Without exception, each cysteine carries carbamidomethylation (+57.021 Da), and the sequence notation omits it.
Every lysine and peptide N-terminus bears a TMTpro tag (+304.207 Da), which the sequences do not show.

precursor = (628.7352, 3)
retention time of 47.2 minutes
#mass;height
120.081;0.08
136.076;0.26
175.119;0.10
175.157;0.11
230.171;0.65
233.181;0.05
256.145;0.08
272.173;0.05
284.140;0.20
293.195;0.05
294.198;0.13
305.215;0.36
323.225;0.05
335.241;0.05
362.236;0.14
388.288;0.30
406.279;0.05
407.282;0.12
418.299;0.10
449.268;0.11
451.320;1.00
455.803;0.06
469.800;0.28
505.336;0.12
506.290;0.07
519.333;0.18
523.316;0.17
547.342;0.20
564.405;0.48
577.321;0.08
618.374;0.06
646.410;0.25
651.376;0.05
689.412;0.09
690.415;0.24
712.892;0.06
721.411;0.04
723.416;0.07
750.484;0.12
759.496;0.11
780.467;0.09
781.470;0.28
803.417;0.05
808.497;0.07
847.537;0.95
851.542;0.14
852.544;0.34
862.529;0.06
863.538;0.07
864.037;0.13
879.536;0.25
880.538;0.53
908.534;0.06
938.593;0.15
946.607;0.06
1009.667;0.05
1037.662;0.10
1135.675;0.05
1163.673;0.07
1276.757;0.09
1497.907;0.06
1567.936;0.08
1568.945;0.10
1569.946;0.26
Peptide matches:
1. GSGKVPWLK 99%
Monoisotopic mass: 1883.1814 Da
Matched intensity: 37%
From protein: Myelin basic protein (Mbp, P02688)
Protein positions: 56-64
Precursor neutral mass: 1883.184 Da
Ion assignments:
| m/z | ion |
|---|---|
| 451.320 | y1 |
| 564.405 | y2 |
| 750.484 | y3 |
| 847.537 | y4 |
| 946.607 | y5 |
| 362.236 | b1 |
| 449.268 | b2 |
| 506.290 | b3 |
| 938.593 | b4 |
| 469.800 | b4++ |
| 1037.662 | b5 |
| 519.333 | b5++ |
| 1009.667 | a5 |
| 305.215 | intact tag |

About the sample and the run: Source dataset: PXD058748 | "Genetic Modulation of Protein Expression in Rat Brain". Origin (species): Rattus norvegicus. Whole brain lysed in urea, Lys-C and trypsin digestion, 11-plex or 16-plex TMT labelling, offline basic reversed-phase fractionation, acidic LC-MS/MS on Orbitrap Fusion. Experimental condition: material: whole brain. Peptides were produced with trypsin as the protease. Instrument and fragmentation method: Orbitrap Fusion, HCD.